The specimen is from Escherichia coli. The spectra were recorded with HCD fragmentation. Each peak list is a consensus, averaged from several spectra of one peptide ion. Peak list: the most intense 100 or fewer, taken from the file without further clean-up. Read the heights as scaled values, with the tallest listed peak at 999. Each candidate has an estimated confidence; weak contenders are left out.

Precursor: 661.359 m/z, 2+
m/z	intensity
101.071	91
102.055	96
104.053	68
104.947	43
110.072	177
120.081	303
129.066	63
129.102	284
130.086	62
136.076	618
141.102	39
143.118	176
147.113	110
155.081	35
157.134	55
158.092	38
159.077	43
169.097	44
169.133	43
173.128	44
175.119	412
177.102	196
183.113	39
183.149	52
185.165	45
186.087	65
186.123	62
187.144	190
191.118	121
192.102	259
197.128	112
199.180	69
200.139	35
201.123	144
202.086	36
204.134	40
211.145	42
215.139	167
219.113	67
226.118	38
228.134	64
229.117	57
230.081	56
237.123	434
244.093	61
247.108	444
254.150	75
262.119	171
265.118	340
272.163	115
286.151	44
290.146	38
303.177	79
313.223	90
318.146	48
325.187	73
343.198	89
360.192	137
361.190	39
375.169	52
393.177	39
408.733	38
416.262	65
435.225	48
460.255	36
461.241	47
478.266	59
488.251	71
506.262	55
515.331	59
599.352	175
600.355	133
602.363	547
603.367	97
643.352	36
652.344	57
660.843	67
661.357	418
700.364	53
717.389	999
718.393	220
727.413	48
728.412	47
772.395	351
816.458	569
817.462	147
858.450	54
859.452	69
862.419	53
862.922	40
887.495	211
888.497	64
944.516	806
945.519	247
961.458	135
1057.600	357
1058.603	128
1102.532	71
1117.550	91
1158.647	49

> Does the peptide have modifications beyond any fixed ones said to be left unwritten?
Yes. Modification(s): deamidation on N7.

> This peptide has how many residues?
Its length is 12 residues.

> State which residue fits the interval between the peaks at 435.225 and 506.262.
Observed 71.037, residue mass 71.037, matched to alanine (A).

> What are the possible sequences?
YTLGAVN[+0.9840]SVIQR
How sure: 99%

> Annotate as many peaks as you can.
[(101.071, "imm(Q)"), (129.066, "int GA"), (136.076, "imm(Y)"), (158.092, "y1-NH3"), (175.119, "y1"), (187.144, "int TL-CO"), (197.128, "int TL-H2O"), (215.139, "int TL"), (228.134, "int GAV"), (237.123, "a2"), (247.108, "b2-H2O"), (254.150, "int TLG-H2O"), (265.118, "b2"), (272.163, "int TLG"), (286.151, "y2-NH3"), (303.177, "y2"), (343.198, "int TLGA"), (360.192, "b3-H2O"), (361.190, "b3-H2O iso1"), (408.733, "y7^2"), (416.262, "y3"), (435.225, "b4"), (478.266, "a5"), (488.251, "b5-H2O"), (506.262, "b5"), (515.331, "y4"), (602.363, "y5"), (603.367, "y5 iso1"), (661.357, "parent^2"), (700.364, "y6-NH3"), (717.389, "y6"), (718.393, "y6 iso1"), (816.458, "y7"), (817.462, "y7 iso1"), (887.495, "y8"), (888.497, "y8 iso1"), (944.516, "y9"), (945.519, "y9 iso1"), (1057.600, "y10"), (1058.603, "y10 iso1"), (1158.647, "y11")]

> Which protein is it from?
Cystathionine beta-lyase MetC (metC, P06721), residues 19 to 30.

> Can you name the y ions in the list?
y1, y2, y3, y4, y5, y6, y7, y8, y9, y10 and y11.